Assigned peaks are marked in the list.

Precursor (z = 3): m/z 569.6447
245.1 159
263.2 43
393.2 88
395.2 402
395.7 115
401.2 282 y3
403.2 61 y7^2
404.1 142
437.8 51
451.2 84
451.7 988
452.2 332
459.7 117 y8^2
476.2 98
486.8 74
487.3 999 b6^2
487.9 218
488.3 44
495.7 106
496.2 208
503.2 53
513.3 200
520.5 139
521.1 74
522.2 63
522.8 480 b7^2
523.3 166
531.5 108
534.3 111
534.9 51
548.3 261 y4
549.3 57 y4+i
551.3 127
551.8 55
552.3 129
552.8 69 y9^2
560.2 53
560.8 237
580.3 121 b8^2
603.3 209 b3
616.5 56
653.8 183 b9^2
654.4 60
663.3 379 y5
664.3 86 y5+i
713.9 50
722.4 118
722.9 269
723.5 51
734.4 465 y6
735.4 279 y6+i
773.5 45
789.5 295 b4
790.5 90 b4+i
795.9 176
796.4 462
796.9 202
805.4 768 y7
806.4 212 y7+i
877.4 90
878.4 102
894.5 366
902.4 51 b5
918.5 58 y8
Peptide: (+304.21)-VAQWLAADFPER - 0.99
PTMs: a TMTpro tag on the N-terminus
Elemental formula: C73[13C]7H120N18[15N]2O21
Theoretical neutral mass: 1705.9112 Da
Mass error: +0.6 ppm
Matched intensity: 45%
Organism: Streptomyces formicae
Residues the ladder does not order: V1-Q3, P10-R12

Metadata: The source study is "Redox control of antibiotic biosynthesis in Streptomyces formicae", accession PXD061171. The sample was obtained from Streptomyces formicae. The protease here was trypsin. The instrument was Orbitrap Eclipse, and the fragmentation method was CID. The fragment scans are low resolution (about ±0.5 m/z).